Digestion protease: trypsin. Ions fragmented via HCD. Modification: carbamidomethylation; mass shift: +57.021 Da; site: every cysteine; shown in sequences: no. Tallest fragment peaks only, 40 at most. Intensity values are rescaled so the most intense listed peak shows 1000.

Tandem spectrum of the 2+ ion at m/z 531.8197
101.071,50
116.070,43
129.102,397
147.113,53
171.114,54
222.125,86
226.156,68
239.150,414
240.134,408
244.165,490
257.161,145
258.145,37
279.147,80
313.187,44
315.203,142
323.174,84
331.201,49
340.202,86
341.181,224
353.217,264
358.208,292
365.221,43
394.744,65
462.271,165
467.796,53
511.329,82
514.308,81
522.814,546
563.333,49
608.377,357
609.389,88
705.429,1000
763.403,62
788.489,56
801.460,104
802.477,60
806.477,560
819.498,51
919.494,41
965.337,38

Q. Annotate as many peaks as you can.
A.
y(1)	147.113
y(2)	244.165
y(3)	315.203
y(5)	511.329
y(6)	608.377
y(7)	705.429
y(7)++	353.217
y(8)	806.477
b(2)	257.161
b(3)	358.208
y(1)-H2O	129.102
y(2)-H2O	226.156
b(2)-H2O	239.150
b(2)-NH3	240.134
b(3)-H2O	340.202
b(3)-NH3	341.181
b(8)-H2O	801.460
a(1)	101.071
parent-H2O++	522.814
internal VA	171.114
internal PPVA	365.221
internal PPPVA	462.271

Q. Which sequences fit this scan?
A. QKTPPPVAPK (high, 99%)

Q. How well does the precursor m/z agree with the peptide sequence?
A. The computed m/z is 531.8189; the error is therefore +1.4 ppm.

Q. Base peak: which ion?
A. Ion y(7) is the peak at m/z 705.429: the last 7 residues (PPPVAPK), charge 1+.

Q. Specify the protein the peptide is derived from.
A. Synaptopodin-2 (SYNPO2, Q9UMS6), residues 753 to 762.

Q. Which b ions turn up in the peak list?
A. b2 and b3.